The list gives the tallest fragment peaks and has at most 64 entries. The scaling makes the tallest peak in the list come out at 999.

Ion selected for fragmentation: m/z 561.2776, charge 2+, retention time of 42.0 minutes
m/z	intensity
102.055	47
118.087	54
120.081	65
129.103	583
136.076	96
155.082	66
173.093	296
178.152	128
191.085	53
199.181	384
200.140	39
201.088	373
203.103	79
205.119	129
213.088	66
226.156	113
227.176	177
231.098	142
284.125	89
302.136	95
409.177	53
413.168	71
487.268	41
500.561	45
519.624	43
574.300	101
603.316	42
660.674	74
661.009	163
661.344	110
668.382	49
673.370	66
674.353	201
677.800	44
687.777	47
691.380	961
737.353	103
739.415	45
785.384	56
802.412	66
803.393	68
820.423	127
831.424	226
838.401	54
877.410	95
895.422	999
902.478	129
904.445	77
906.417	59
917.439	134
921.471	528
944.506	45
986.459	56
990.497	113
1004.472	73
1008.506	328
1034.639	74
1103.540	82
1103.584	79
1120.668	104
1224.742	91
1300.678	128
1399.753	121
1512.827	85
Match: AETEPKFNSV (secure, 99%)
Formula: C49H76N12O18
Error: +0.5 ppm
Explained intensity: 40%
Bonds covered: 6 of 9
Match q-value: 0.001
Protein match: Structural maintenance of chromosomes protein 3 (SMC3, Q9UQE7)
Location: 345-354
Taxon: Homo sapiens
Fragment matches: 691.380 y6, 921.471 y8, 201.088 b2, 173.093 a2, 674.353 y6-NH3, 917.439 b8, 205.119 y2, 820.423 y7, 574.300 int. PKFNS, 302.136 b3, 284.125 b3-H2O, 904.445 y8-NH3, 1004.472 b9, 413.168 b4-H2O, 803.393 b7, 673.370 y6-H2O, 802.412 y7-H2O, 120.081 imm. F, 986.459 b9-H2O, 785.384 b7-H2O, 118.087 y1, 102.055 imm. E, 487.268 int. PKFN

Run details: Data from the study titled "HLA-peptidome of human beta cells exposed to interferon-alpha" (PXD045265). Sample from Homo sapiens. Immunopeptidomics of the human ECN90 beta-cell line, resting or exposed to interferon-alpha, to see how the cytokine changes the HLA class I peptide repertoire. Only interferon-alpha-treated runs are present in this subset, with biological replicates split into odd and even HPLC fractions. Experimental condition: strain: ECN90 beta-cell line; material: pancreatic beta cells; treatment: interferon-alpha; fraction: odd HPLC fractions pool. Proteolytic digestion was not part of the sample preparation. Data acquired on Q Exactive HF.